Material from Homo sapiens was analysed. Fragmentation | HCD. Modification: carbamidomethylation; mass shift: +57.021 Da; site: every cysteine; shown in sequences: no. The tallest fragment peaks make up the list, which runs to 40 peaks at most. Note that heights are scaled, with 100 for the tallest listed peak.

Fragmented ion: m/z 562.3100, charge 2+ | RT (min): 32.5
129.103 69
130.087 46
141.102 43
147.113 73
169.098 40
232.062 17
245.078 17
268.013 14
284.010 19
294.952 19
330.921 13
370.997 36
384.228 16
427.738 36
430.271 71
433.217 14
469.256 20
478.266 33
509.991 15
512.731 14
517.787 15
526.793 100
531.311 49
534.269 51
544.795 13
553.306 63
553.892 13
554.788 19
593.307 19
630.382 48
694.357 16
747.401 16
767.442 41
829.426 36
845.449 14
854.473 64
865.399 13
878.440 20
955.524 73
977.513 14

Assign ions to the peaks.
129.103 y1-H2O, 130.087 y1-NH3, 141.102 a2, 147.113 y1, 169.098 b2, 384.228 y7++, 427.738 y8++, 430.271 y4, 469.256 y9-H2O++, 478.266 y9++, 517.787 y10-H2O++, 526.793 y10++, 531.311 y5, 553.306 parent-H2O++, 593.307 b6, 630.382 y6, 694.357 b7, 767.442 y7, 854.473 y8, 878.440 b9, 955.524 y9, 977.513 b10

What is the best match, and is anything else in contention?
APTSHVTPSVK [0.99]